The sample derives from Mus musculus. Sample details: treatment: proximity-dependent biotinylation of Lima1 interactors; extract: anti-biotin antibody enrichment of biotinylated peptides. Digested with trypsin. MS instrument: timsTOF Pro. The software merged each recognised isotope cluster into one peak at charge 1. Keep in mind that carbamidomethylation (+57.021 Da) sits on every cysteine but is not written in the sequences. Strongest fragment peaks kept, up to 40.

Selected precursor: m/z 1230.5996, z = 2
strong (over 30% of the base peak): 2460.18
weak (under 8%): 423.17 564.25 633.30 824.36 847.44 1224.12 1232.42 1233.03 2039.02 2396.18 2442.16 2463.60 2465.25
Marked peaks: 564.25 y5; 824.36 y7 +LM[+15.9949]; 423.17 b4; 633.30 b6 +PI; 847.44 b8 +TL; 2039.02 b20; 2460.18 precursor
Rank 1: FAGM[+15.9949]PITLTVSTSSLNLM[+15.9949]AADCK
Match probability: 0.90
Mods: oxidation on M4 and oxidation on M18 | Monoisotopic mass: 2459.1746 Da | Error: +4.1 ppm | Share of listed intensity explained: 87% | Bond coverage: 6 of 22 | Species: Mus musculus | Measured neutral mass: 2459.185 Da | Residues the ladder does not order: F1-M4, P5-I6, T7-L8, T9-N16, L17-M18, D21-K23